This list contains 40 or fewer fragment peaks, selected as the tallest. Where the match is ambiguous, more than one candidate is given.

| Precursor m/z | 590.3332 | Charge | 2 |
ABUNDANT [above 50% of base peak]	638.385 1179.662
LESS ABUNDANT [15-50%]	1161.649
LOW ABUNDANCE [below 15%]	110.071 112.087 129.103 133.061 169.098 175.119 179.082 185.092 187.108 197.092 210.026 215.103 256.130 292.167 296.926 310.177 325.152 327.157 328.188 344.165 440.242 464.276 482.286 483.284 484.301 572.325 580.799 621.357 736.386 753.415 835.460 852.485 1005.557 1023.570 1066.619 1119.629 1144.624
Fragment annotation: y1 +R = 175.12 | y5 = 638.39 | y6 +D = 753.42 | y7 +V = 852.49 | y8 2+ +L = 483.28 | y9 +T = 1066.62 | b2 +[Acetyl]-AT = 215.10 | b3 +L = 328.19 | b9 = 1005.56 | y4-NH3 = 484.30 | y5-NH3 = 621.36 | y6-NH3 = 736.39 | y7-NH3 = 835.46 | b2-H2O = 197.09 | b3-H2O = 310.18 | a2 = 187.11 | p = 1179.66 | int. HGIR = 464.28 | imm(H) = 110.07 | imm(R-NH3) = 112.09
Possible sequences:
* [Acetyl]-ATLVDHGIRR [0.85]
Formula: C50H86N18O15
Cleavages seen: 6 of 9
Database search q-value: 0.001
Protein: Acetyl-CoA carboxylase 1 (ACACA, Q13085)
Taxon: Homo sapiens
Order not shown by the fragments: H6-R9

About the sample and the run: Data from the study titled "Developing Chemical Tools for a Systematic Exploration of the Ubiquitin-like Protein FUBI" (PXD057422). The biological material was derived from Homo sapiens. Experimental condition: strain: HEK293T; material: cell lysate pulldown; extract: neutravidin affinity pulldown. Protease: trypsin. MS used: Orbitrap Exploris 480. Where isotope peaks gave a fragment's charge, it was converted to its singly charged m/z.